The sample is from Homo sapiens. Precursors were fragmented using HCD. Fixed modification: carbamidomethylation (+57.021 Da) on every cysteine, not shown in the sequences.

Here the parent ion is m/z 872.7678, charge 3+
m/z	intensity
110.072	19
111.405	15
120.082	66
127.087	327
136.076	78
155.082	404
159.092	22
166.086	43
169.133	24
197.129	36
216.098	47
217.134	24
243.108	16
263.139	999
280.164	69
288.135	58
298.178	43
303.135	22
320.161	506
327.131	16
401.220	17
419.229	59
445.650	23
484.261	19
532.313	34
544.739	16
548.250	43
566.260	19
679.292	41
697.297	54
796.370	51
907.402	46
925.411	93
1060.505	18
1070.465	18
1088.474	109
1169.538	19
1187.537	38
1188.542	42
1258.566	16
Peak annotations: 166.086 -> y1; 263.139 -> y2; 320.161 -> y3; 419.229 -> y4; 532.313 -> y5; 566.260 -> b5; 697.297 -> b6; 796.370 -> b7; 925.411 -> b8; 1088.474 -> b9; 544.739 -> b9^2; 1187.537 -> b10; 401.220 -> y4-H2O; 548.250 -> b5-H2O; 679.292 -> b6-H2O; 907.402 -> b8-H2O; 1070.465 -> b9-H2O; 1169.538 -> b10-H2O; 127.087 -> int GP-CO; 155.082 -> int GP; 169.133 -> int PV-CO; 197.129 -> int PV; 216.098 -> int NT; 243.108 -> int QN; 280.164 -> int TPV-H2O; 288.135 -> int TW; 298.178 -> int TPV; 110.072 -> imm(H); 120.082 -> imm(F); 136.076 -> imm(Y); 159.092 -> imm(W); 1188.542 -> b10 isotope
Potential peptides:
1. EALDHMVEYVAQNTPVTWLVGPF (0.99)
Molecular formula: C121H178N28O35S
Monoisotopic mass: 2615.2730 Da
Mass error: +3.3 ppm
Cleavages seen: 11 of 22
Protein match: Perilipin-3 (PLIN3, O60664)
Position in protein: 399-421
Species: Homo sapiens
Observed mass: 2615.282 Da